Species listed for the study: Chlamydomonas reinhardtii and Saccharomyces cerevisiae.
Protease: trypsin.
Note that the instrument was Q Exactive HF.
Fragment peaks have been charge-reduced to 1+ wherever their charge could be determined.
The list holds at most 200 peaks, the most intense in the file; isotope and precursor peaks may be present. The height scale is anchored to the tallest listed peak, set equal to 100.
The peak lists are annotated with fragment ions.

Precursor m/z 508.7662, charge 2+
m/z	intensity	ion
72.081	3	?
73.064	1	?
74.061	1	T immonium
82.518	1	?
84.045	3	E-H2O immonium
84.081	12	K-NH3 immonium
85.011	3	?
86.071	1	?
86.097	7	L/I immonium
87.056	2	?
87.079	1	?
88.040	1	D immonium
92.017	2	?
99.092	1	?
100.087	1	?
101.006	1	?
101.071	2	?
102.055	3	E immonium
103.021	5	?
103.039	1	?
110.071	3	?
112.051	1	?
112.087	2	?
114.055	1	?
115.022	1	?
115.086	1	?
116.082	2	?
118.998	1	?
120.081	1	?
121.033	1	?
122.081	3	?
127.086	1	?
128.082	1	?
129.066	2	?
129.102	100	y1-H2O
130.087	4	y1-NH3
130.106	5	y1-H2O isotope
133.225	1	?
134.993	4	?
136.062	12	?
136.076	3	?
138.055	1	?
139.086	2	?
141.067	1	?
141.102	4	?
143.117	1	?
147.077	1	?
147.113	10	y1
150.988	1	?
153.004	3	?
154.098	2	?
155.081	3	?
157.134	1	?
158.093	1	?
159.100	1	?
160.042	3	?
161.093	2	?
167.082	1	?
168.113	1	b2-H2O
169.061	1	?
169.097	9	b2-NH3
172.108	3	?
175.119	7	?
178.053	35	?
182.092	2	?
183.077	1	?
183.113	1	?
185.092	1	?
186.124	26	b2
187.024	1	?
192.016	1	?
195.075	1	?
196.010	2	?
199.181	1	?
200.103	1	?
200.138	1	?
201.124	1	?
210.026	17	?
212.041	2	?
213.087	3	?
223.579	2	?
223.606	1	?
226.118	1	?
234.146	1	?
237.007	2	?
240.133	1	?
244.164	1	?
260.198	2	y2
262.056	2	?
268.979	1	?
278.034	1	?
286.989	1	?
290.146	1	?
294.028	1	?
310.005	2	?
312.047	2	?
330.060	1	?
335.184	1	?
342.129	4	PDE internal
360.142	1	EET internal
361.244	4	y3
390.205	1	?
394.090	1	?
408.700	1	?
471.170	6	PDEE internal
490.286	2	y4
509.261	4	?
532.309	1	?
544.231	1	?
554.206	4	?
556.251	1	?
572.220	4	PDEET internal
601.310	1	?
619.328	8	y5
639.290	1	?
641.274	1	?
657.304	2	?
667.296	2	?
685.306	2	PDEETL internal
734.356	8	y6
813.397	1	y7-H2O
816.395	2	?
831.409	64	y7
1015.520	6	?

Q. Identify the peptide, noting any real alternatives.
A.
1) GKPDEETLK (0.99)

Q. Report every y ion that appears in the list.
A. y1, y2, y3, y4, y5, y6 and y7.

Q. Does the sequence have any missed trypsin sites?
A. No, none.

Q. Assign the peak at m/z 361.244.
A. The ion y3 gives the peak at m/z 361.244; it corresponds to the last 3 residues (TLK), charge 1+.